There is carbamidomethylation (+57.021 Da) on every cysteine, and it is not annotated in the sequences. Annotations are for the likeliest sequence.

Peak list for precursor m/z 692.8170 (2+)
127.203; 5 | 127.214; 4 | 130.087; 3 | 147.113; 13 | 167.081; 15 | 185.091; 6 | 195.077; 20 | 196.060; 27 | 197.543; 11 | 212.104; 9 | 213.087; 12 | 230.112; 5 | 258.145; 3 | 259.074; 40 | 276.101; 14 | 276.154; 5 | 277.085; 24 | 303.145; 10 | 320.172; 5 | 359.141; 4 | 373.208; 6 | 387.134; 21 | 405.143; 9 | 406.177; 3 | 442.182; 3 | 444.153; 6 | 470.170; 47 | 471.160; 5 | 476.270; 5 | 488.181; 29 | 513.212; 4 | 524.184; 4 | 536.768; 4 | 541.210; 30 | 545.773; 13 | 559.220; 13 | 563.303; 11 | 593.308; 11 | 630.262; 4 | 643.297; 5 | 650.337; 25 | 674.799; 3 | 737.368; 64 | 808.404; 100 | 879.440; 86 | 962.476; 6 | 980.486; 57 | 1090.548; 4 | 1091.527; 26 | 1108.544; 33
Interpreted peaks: 147.113 = y1 +K, 276.154 = y2 +E, 476.270 = y4 +SL, 563.303 = y5 +S, 650.337 = y6 +S, 737.368 = y7 +S, 808.404 = y8 +A, 879.440 = y9 +A, 980.486 = y10 +T, 1108.544 = y11 +Q, 277.085 = b2 +EM[+15.9949], 405.143 = b3 +Q, 130.087 = y1-NH3, 258.145 = y2-H2O, 962.476 = y10-H2O, 1091.527 = y11-NH3, 545.773 = y11-H2O++, 213.087 = b2-CH4SO, 259.074 = b2-H2O, 387.134 = b3-H2O, 488.181 = b4-H2O, 559.220 = b5-H2O, 212.104 = internal QT-H2O, 230.112 = internal QT, 276.101 = internal M[+15.9949]Q
Candidates:
#1 EM[+15.9949]QTAASSSSLEK 99%
Mods: oxidation on M2 | Precursor mass error: +0.5 ppm | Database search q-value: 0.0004 | Stretches of unproven order: E1-M2, S10-L11

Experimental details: Digest: trypsin. Frag. method: HCD.